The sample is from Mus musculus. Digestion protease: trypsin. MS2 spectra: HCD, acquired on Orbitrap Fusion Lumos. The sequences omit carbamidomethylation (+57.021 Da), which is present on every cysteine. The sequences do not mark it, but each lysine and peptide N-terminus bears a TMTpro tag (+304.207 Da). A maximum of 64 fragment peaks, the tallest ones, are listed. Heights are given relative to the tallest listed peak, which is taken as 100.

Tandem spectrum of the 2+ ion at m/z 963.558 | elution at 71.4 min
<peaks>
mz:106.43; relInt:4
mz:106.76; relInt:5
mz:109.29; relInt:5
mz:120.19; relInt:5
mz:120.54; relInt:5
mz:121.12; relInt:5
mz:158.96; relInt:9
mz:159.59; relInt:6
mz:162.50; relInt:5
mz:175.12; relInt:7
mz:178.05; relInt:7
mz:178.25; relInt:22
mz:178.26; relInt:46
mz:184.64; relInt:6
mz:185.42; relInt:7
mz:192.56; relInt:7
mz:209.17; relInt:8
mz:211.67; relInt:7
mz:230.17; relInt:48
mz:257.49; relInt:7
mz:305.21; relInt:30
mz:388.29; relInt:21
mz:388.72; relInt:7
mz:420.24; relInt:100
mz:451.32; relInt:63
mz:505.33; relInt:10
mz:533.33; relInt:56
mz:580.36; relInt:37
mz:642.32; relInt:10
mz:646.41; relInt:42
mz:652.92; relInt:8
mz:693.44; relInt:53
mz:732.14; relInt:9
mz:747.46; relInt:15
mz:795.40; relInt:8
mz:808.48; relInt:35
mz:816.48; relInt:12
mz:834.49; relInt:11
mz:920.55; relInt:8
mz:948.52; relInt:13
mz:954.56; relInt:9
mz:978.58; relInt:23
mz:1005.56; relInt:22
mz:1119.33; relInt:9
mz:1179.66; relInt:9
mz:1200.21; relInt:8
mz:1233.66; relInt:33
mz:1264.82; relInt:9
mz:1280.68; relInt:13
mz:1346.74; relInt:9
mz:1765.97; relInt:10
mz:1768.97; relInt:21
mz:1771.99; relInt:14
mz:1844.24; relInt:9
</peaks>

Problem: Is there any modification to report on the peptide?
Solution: Negative.

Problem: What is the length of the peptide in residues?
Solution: 12 residues in total.

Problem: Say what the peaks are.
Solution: 305.21: intact tag | 420.24: b1 | 451.32: y1 | 505.33: a2 | 533.33: b2 | 580.36: y2 | 646.41: b3 | 693.44: y3 | 747.46: b4 | 808.48: y4 | 816.48: b5-18 | 834.49: b5 | 948.52: b6 | 954.56: precursor-18^2 | 978.58: y6 | 1005.56: b7 | 1179.66: y8 | 1233.66: b9 | 1280.68: y9 | 1346.74: b10

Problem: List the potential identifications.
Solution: DILTSNGIDIEK (high, 99%)

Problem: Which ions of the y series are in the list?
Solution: y1, y2, y3, y4, y6, y8 and y9.

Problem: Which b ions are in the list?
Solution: b1, b2, b3, b4, b5, b6, b7, b9 and b10.

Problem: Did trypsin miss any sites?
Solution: There are none.